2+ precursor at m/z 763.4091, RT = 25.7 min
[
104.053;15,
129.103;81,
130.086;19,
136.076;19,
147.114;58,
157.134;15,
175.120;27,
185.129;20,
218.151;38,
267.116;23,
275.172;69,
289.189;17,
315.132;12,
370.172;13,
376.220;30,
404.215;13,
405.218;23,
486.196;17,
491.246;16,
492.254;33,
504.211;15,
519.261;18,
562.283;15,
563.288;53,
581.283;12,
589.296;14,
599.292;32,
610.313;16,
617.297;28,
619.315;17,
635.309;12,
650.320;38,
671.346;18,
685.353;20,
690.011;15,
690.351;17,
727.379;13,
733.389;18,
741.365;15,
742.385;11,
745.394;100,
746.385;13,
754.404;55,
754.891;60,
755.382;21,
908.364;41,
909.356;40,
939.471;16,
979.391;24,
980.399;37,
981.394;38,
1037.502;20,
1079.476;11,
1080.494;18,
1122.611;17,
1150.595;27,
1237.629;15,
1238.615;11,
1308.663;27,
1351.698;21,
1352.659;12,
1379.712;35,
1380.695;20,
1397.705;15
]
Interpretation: LAEEYRQFISAAK
Posterior probability: 99%
Mods: none
Elemental formula: C69H108N18O21
Theoretical neutral mass: 1524.7936 Da
Explained intensity: 39%
Backbone bonds with an ion: 6 of 12
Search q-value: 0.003
Measured neutral mass: 1524.804 Da
Peptide ends: one end was not made by the enzyme
Interpreted peaks:
[
104.053;15 <?>,
129.103;81 <y1-H2O>,
130.086;19 <y1-NH3>,
136.076;19 <immonium Y>,
147.114;58 <y1>,
157.134;15 <a2>,
175.120;27 <?>,
185.129;20 <b2>,
218.151;38 <y2>,
267.116;23 <?>,
275.172;69 <?>,
289.189;17 <y3>,
315.132;12 <?>,
370.172;13 <?>,
376.220;30 <y4>,
404.215;13 <?>,
405.218;23 <?>,
486.196;17 <?>,
491.246;16 <?>,
492.254;33 <?>,
504.211;15 <?>,
519.261;18 <b8(2+)>,
562.283;15 <?>,
563.288;53 <?>,
581.283;12 <?>,
589.296;14 <?>,
599.292;32 <?>,
610.313;16 <b10-H2O(2+)>,
617.297;28 <?>,
619.315;17 <b10(2+)>,
635.309;12 <?>,
650.320;38 <?>,
671.346;18 <y11(2+)>,
685.353;20 <?>,
690.011;15 <?>,
690.351;17 <b12(2+)>,
727.379;13 <?>,
733.389;18 <?>,
741.365;15 <?>,
742.385;11 <?>,
745.394;100 <?>,
746.385;13 <?>,
754.404;55 <prec-H2O(2+)>,
754.891;60 <prec-NH3(2+)>,
755.382;21 <?>,
908.364;41 <?>,
909.356;40 <?>,
939.471;16 <?>,
979.391;24 <?>,
980.399;37 <?>,
981.394;38 <?>,
1037.502;20 <b8>,
1079.476;11 <?>,
1080.494;18 <?>,
1122.611;17 <?>,
1150.595;27 <b9>,
1237.629;15 <b10>,
1238.615;11 <?>,
1308.663;27 <b11>,
1351.698;21 <a12>,
1352.659;12 <?>,
1379.712;35 <b12>,
1380.695;20 <?>,
1397.705;15 <?>
]

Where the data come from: This sample is of Desulfofundulus sp. TPOSR origin. Sample conditions: strain: TPOSR (DSM 110707); genome: GCF_011393055.1; material: cells; treatment: lactate (20 mM) as electron donor; time: mid-exponential phase. Proteolytic enzyme: trypsin. Acquisition: HCD on Orbitrap Exploris 480.